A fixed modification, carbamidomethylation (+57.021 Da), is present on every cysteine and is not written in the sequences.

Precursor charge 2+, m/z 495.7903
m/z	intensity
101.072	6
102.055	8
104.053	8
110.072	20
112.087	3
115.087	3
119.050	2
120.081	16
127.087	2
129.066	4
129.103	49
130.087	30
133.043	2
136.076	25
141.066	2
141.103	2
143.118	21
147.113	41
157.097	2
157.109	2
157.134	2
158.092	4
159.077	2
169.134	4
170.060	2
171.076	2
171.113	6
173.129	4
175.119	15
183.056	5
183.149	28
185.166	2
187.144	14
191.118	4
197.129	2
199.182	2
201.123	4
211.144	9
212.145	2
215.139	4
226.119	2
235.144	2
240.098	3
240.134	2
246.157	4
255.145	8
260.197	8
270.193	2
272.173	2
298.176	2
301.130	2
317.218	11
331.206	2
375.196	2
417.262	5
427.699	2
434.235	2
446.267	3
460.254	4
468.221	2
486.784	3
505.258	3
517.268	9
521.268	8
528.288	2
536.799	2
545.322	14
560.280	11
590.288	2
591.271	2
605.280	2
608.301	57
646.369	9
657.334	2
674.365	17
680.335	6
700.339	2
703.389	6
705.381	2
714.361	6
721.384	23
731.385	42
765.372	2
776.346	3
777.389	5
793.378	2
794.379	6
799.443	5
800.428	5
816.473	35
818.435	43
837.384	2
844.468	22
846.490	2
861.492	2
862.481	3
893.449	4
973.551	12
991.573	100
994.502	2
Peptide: RLFQEGLK (99%)
Formula: C45H75N13O12 | Calculated mass: 989.5658 Da | Bonds covered: 6 of 7 | Protein: Sodium stibogluconate resistance protein (Tb07.27E10.660, Q57ZF5) | Position in protein: 14-21 | Protein's organism: Trypanosoma brucei | Neutral mass: 989.566 Da | Peptide ends: one end was not made by the enzyme | Stretches of unproven order: R1-L2
Annotated peaks: y1-H2O+ 129.103 | b6+ 731.385 | y1+ 147.113 | a7+ 816.473 | y1-NH3+ 130.087 | y6+ 721.384 | b7+ 844.468 | b5+ 674.365 | immonium F 120.081 | b4+ 545.322 | y3+ 317.218 | a5+ 646.369 | immonium E 102.055 | y2+ 260.197 | immonium Q 101.072 | a6+ 703.389 | b6-NH3+ 714.361 | b3+ 417.262 | y4+ 446.267 | p-H2O++ 486.784 | immonium R-NH3 112.087 | b5-NH3+ 657.334 | b4-NH3+ 528.288 | b2+ 270.193

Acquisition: The sample material stems from Trypanosoma brucei. Experimental condition: material: cells; time: bloodstream form. Digestion protease: trypsin. Data were collected on Q Exactive. The software merged each recognised isotope cluster into one peak at charge 1.